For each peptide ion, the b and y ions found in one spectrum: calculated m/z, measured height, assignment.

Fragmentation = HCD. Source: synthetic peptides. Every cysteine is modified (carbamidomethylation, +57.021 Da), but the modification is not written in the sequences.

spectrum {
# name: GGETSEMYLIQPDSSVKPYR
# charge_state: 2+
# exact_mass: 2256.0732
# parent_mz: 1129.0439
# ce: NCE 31
Ion m/z,RelativeIntensity,Annotation
1048.5422,100,y9
1176.6007,65,y10
1289.6848,49,y11
435.2350,34,y3
1402.7689,31,y12
836.4625,28,y7
1565.8323,19,y13
968.4030,16,b9
855.3189,16,b8
692.2556,12,b7
563.3300,10,y4
1081.4871,8,b10
561.2151,6,b6
1696.8727,6,y14
345.1405,5,b4
175.1190,4,y1
244.0928,3,b3
1209.5457,3,b11
749.4304,3,y6
432.1725,3,b5
1007.5012,3,y17^2+
662.3984,2,y5
848.9400,2,y14^2+
956.9773,2,y16^2+
1825.9153,2,y15
783.4197,1,y13^2+
115.0502,1,b2
}

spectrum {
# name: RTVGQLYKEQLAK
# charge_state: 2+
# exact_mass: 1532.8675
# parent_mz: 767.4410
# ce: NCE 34
Ion m/z,RelativeIntensity,Annotation
818.4519,100,b7
655.3886,60,b6
147.1128,59,y1
602.3276,48,b10^2+
946.5469,46,b8
218.1499,45,y2
542.3045,43,b5
1075.5895,41,b9
588.3351,37,y5
538.2984,36,b9^2+
331.2340,32,y3
658.8697,27,b11^2+
694.3882,19,b12^2+
357.2245,15,b3
}

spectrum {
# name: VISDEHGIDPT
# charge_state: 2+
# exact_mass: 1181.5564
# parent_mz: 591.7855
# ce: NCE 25
Ion m/z,RelativeIntensity,Annotation
970.4113,100,y9
966.4527,58,b9
217.1183,46,y2
213.1598,29,b2
851.4258,16,b8
332.1452,11,y3
1083.4952,7,y10
883.3792,5,y8
738.3417,4,b7
542.2513,3,y10^2+
768.3522,3,y7
681.3203,3,b6
483.7300,2,b9^2+
300.1918,2,b3
532.2563,2,b10^2+
485.7093,2,y9^2+
502.2508,1,y5
120.0655,1,y1
415.2187,1,b4
544.2613,1,b5
1063.5055,1,b10
}

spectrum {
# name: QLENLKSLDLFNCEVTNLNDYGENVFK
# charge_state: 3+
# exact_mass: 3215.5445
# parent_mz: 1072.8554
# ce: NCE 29
Ion m/z,RelativeIntensity,Annotation
1085.4899,100,y9
1413.6644,91,y12
856.4199,57,y7
693.3566,55,y6
1312.6168,51,y11
1198.5739,50,y10
294.1812,49,y2
971.4469,40,y8
507.2926,33,y4
1512.7329,28,y13
1041.5575,27,b9
242.1499,26,b2
598.3195,19,b5
1301.7100,18,b11
197.1284,15,y3^2+
147.1128,15,y1
1154.6416,14,b10
708.3801,13,b12^2+
636.3351,12,y5
371.1925,12,b3
393.2496,12,y3
788.3954,11,b13^2+
485.2354,10,b4
852.9167,10,b14^2+
1641.7755,9,y14
926.5306,8,b8
1066.5382,8,b18^2+
651.3586,6,b11^2+
726.4145,6,b6
521.2824,4,b9^2+
902.4509,4,b15^2+
1544.7502,4,y26^2+
1088.5044,4,y18^2+
813.4465,4,b7
656.8120,4,y11^2+
}

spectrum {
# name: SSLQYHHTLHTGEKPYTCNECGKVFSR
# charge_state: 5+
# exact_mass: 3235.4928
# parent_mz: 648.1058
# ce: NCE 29
Ion m/z,RelativeIntensity,Annotation
809.3610,100,y13^2+
679.3030,99,y11^2+
508.2878,90,y4
678.3120,85,y17^3+
539.9098,84,y13^3+
175.0713,72,b2
409.2194,71,y3
723.9984,59,y18^3+
627.3077,56,b16^3+
602.7965,44,b10^2+
427.2211,42,y7^2+
628.7792,41,y10^2+
795.3623,32,b20^3+
795.3755,32,y20^3+
841.0619,31,y21^3+
853.4349,31,y7
760.8347,29,y12^2+
416.2140,26,b4
693.4042,26,y6
288.1554,24,b3
477.7250,22,b8^2+
746.3524,21,b13^2+
534.2671,20,b9^2+
716.3362,17,b6
761.6930,17,y19^3+
175.1190,16,y1
653.3204,14,b11^2+
548.7639,14,y9^2+
1067.5269,12,b9
579.2773,11,b5
966.4406,11,y16^2+
262.1510,10,y2
1016.9644,10,y17^2+
873.4085,10,y14^2+
572.9532,10,b15^3+
752.3481,9,b19^3+
582.6081,9,y14^3+
347.2057,9,y6^2+
491.7424,8,y8^2+
254.6475,8,y4^2+
318.6950,8,y5^2+
954.4428,7,b8
982.4775,6,y8
636.3828,6,y5
1096.5204,6,y9
1256.5510,5,y10
}